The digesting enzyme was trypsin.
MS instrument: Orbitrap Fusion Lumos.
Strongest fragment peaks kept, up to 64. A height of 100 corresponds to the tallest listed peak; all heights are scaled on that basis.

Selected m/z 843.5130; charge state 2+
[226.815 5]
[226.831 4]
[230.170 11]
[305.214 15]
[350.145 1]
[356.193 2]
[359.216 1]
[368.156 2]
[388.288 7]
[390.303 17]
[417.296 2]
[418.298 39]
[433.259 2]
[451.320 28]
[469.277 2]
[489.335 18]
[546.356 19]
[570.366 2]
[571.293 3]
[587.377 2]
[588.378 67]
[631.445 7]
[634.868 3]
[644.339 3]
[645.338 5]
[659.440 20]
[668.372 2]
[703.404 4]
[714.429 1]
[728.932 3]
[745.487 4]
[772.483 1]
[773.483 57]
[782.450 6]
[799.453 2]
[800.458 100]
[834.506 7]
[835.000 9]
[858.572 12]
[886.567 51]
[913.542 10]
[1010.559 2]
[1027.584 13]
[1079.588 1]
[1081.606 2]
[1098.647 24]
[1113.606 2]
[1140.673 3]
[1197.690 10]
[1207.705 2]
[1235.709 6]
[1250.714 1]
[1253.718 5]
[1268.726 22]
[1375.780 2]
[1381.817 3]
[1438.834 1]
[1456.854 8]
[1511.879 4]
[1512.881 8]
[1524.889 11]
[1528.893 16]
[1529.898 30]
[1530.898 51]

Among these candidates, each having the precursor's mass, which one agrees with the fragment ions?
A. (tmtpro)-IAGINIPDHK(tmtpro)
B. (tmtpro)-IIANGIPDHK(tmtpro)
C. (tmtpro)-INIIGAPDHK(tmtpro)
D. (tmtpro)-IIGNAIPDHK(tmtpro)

A

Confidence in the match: confident, 99%
Identified fragments: 305.214 = cleaved tag, 350.145 = internal-PDH, 356.193 = internal-AGIN, 390.303 = a1, 418.298 = b1, 451.320 = y1, 489.335 = b2, 546.356 = b3, 570.366 = y2-18, 588.378 = y2, 631.445 = a4, 634.868 = y9^2+, 659.440 = b4, 703.404 = y3, 745.487 = a5, 773.483 = b5, 782.450 = y4-18, 800.458 = y4, 834.506 = precursor-18^2+, 835.000 = precursor-17^2+, 858.572 = a6, 886.567 = b6, 913.542 = y5, 1010.559 = y6-17, 1027.584 = y6, 1098.647 = b8, 1140.673 = y7, 1197.690 = y8, 1207.705 = a9, 1235.709 = b9, 1250.714 = y9-18, 1268.726 = y9